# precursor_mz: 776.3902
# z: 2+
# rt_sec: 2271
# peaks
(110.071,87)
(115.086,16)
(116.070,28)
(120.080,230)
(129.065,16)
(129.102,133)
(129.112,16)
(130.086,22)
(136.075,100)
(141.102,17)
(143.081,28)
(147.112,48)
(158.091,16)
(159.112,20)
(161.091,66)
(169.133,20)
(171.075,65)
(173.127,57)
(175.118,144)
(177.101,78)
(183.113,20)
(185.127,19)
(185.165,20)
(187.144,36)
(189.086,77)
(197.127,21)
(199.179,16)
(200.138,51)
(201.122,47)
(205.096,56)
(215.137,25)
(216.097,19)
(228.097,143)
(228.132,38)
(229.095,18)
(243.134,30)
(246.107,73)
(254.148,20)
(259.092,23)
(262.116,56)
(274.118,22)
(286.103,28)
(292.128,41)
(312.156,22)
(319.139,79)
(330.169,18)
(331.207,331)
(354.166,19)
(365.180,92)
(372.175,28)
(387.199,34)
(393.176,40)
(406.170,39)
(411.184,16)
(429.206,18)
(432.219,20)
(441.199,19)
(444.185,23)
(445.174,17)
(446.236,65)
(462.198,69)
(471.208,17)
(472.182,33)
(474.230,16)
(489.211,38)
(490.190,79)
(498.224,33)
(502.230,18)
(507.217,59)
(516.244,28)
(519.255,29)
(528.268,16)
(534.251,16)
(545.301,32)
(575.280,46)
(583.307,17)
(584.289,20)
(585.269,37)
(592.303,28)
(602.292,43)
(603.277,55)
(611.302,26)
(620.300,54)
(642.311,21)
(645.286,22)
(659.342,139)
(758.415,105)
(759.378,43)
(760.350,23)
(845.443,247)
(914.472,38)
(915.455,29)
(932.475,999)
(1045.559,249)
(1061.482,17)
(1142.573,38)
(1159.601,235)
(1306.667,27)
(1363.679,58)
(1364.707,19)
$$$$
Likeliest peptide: TSGFNISSVNVDGVR
How sure: firm
Mods: none
Chemical formula: C65H106N20O24
Monoisotopic mass: 1550.7689 Da
Mass error: -2.0 ppm
Bond coverage: 12 of 14
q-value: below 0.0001
Annotated peaks:
y1	175.12
y3	331.21
y4	446.24
y5	545.30
y6	659.34
y7	758.42
y8	845.44
y9	932.48
y10	1045.56
y11	1159.60
y12	1306.67
y13	1363.68
b2	189.09
b3	246.11
b4	393.18
b5	507.22
b6	620.30
y1-NH3	158.09
y4-NH3	429.21
y6-NH3	642.31
y9-H2O	914.47
y9-NH3	915.46
y11-NH3	1142.57
b2-H2O	171.08
b3-H2O	228.10
b5-H2O	489.21
b5-NH3	490.19
b6-H2O	602.29
b6-NH3	603.28
a2	161.09
a4	365.18
a6	592.30
int(IS-CO)	173.13
int(GF-CO)	177.10
int(IS-H2O)	183.11
int(NI-CO)	200.14
int(IS)	201.12
int(GF)	205.10
int(NI)	228.13
int(FN)	262.12
int(SGF-H2O)	274.12
int(SGF)	292.13
int(GFN)	319.14
int(SGFN)	406.17
int(GFNI)	432.22
immonium F	120.08
immonium R	129.11

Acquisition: Digestion enzyme: trypsin. Data were collected with HCD fragmentation on Orbitrap Exploris 480.